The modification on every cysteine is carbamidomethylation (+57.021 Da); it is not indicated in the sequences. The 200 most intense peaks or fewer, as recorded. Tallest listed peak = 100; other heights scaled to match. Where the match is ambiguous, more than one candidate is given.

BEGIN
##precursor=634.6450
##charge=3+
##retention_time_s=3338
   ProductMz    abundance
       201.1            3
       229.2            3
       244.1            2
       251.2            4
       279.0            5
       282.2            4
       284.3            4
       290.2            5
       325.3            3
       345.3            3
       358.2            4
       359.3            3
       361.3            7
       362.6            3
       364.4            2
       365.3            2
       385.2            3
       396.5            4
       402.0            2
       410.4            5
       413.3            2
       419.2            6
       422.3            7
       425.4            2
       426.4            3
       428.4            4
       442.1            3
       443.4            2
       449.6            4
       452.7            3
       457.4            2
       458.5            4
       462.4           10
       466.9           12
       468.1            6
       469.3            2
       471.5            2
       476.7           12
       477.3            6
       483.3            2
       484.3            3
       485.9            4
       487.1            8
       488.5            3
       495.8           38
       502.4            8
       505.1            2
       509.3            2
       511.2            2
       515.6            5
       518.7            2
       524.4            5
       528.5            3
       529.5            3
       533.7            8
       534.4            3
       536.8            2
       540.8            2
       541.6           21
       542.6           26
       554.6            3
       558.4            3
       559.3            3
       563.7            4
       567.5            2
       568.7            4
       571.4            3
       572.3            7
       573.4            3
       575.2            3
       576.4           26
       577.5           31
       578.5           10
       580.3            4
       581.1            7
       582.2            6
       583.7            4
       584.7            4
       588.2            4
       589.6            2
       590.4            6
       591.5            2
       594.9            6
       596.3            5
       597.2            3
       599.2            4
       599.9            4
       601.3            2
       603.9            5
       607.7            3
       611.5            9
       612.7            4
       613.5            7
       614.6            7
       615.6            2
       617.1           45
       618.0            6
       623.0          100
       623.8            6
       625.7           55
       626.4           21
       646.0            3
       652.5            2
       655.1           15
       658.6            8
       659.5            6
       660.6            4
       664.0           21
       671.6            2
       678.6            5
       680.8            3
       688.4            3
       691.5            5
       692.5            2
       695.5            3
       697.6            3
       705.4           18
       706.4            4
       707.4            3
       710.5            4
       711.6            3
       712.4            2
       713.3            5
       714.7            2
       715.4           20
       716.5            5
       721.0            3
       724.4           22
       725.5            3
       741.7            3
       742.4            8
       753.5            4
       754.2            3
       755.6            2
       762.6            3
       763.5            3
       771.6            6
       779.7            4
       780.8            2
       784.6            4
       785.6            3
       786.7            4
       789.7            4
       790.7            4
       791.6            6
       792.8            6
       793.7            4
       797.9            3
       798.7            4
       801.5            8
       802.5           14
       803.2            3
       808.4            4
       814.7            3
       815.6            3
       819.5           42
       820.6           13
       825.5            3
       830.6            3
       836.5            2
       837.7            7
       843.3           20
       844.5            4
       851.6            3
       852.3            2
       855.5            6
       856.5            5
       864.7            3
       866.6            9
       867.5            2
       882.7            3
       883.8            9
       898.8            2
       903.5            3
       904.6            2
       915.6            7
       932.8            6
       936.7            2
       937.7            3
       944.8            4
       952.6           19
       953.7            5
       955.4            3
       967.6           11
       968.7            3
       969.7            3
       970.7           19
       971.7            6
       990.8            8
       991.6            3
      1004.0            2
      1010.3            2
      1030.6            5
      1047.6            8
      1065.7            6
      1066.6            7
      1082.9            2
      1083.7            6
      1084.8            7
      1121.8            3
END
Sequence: EAVKDAQLDINENTADR, firm, 99%
Mass error: +0.3 ppm | Share of listed intensity explained: 22% | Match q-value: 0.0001 | Order taken from the database: E1-Q7, D16-R17
Interpreted peaks: 290.2 -> y2, 361.3 -> y3, 462.4 -> y4, 466.9 -> y8 2+, 542.6 -> b10 2+, 576.4 -> y5, 655.1 -> b12-H2O 2+, 664.0 -> b12 2+, 705.4 -> y6, 706.4 -> y6 13C, 724.4 -> b7-H2O, 742.4 -> b7, 819.5 -> y7, 820.6 -> y7 13C, 952.6 -> b9-H2O, 953.7 -> b9-H2O 13C, 970.7 -> b9, 971.7 -> b9 13C, 1047.6 -> y9, 1083.7 -> b10

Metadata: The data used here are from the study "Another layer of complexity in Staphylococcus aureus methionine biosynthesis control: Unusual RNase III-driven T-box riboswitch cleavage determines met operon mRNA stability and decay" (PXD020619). The sample material stems from Staphylococcus aureus subsp. aureus str. Newman. Enzyme: trypsin. The fragmentation method was CID. Fragment m/z values are accurate only to about 0.5.